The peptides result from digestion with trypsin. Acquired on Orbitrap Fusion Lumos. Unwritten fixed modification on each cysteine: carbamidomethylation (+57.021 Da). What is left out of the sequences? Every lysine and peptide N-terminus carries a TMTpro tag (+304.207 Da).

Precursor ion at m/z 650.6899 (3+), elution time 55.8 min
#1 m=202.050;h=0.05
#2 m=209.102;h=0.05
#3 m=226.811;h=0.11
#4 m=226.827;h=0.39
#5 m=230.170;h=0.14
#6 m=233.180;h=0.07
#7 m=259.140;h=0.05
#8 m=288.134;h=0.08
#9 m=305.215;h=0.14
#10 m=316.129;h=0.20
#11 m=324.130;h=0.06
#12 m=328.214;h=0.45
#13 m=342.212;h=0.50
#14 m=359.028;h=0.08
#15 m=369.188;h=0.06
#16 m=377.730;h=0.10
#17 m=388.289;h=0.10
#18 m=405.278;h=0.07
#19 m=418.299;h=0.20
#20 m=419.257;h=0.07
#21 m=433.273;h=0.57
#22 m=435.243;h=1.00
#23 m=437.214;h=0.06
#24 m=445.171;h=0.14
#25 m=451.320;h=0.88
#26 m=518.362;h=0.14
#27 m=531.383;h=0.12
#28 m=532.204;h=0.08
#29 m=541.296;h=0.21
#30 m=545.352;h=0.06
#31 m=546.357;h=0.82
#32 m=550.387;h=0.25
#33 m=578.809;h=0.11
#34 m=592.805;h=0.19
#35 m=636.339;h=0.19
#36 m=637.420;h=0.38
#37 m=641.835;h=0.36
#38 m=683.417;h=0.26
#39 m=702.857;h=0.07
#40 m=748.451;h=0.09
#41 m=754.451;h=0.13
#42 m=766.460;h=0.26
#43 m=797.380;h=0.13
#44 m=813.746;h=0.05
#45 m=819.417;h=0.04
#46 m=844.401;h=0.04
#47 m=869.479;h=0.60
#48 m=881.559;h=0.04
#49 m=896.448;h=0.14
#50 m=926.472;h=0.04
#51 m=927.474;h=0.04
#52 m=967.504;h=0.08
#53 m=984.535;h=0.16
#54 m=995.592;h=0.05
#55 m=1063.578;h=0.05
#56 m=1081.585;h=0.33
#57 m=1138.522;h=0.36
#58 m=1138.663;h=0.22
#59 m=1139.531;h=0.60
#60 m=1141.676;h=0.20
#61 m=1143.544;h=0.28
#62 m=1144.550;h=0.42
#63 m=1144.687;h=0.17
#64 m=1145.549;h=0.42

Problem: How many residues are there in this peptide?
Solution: Residues: 11.

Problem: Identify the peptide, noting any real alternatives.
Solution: QLHADPW[Dioxidation]ESVK
P(correct): 90%
Lower-ranked matches: none

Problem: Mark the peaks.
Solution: y1 (451.320); y2 (550.387); y3 (637.420); y4 (766.460); y5 (984.535); y6 (1081.585); y6^2 (541.296); y9^2 (702.857); b1 (433.273); b2 (546.357); b3 (683.417); b3^2 (342.212); b4 (754.451); b4^2 (377.730); b5 (869.479); b5^2 (435.243); b7^2 (592.805); y4-18 (748.451); y5-17 (967.504); y6-18 (1063.578); a1 (405.278); a2 (518.362); int. HA (209.102); int. PW[Dioxidation]-28 (288.134); int. PW[Dioxidation] (316.129); int. HAD (324.130); int. LHAD (437.214); int. PW[Dioxidation]E (445.171); int. PW[Dioxidation]ES (532.204); intact tag (305.215)

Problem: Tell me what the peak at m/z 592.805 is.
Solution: m/z 592.805 is due to b7^2, that is, the first 7 residues (QLHADPW), charge 2+.

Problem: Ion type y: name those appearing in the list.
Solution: y1, y2, y3, y4, y5, y6 and y9.